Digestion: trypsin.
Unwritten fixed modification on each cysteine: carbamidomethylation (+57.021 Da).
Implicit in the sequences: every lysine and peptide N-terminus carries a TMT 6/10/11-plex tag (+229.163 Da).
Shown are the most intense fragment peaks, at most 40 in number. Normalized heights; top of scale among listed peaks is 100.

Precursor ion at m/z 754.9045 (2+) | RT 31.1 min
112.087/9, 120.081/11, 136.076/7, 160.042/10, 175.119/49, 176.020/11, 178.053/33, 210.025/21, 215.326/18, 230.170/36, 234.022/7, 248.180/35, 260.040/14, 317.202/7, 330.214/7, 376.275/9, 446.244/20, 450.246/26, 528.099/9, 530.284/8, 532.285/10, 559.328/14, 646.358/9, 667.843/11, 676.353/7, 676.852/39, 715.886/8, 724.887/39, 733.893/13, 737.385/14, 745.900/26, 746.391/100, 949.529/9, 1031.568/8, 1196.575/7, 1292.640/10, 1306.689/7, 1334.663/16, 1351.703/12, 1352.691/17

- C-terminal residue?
  R, arginine.

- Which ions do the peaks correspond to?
  175.12,y1 +R
450.25,y3 +FQ
532.29,y8^2
317.20,b1 +S
446.24,b2 +E
559.33,b3 +I
646.36,b4 +S
530.28,b7^2 +RQE
667.84,b9^2 +FQ
745.90,precursor-18^2
746.39,precursor-17^2
112.09,R-17 immonium
120.08,F immonium
230.17,intact tag

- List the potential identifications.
  SEISRQEFQR (very strong)

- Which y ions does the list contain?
  y1, y3 and y8.

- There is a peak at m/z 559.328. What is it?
  The peak at m/z 559.328 is b3: the first 3 residues (SEI), charge 1+.

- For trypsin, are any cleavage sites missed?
  No cut occurred after R5, so the count is 1.